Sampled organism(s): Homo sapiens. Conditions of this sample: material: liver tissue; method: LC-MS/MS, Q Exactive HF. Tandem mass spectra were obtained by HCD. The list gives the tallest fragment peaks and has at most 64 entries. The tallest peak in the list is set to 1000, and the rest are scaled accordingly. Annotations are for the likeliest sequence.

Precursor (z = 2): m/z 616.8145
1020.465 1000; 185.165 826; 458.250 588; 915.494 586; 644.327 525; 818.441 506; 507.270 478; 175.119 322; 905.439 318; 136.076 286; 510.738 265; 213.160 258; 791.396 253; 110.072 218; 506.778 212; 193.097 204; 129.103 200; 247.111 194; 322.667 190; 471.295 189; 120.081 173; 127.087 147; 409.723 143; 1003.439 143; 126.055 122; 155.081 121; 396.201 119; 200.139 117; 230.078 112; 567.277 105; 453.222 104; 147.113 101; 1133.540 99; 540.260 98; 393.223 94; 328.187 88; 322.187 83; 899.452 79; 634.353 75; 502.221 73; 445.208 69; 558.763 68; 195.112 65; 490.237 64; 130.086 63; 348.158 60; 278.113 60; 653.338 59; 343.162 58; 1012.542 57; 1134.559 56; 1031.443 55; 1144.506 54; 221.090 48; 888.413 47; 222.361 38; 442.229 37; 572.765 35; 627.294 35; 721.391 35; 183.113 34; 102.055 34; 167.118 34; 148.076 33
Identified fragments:
175.119  y1 +R
322.187  y2 +F
393.223  y3 +A
507.270  y4 +N
644.327  y5 +H
322.667  y5 2+
791.396  y6 +F
396.201  y6 2+
905.439  y7 +N
453.222  y7 2+
1020.465  y8 +D
510.738  y8 2+
1133.540  y9 +I
567.277  y9 2+
213.160  b2 +VI
328.187  b3 +D
442.229  b4 +N
490.237  y4-NH3
627.294  y5-NH3
888.413  y7-NH3
1003.439  y8-NH3
502.221  y8-NH3 2+
558.763  y9-NH3 2+
185.165  a2
230.078  internal DN
343.162  internal IDN
110.072  imm(H)
120.081  imm(F)
Rank 1: VIDNFHNAFR
Confidence: firm, 99%
Also possible: none in contention
Elemental formula: C56H81N17O15
Calculated monoisotopic mass: 1231.6098 Da
Mass error: +3.8 ppm
Matched intensity: 56%
Backbone bonds with an ion: 9 of 9
Measured neutral mass: 1231.614 Da
Residues whose order the peaks leave open: none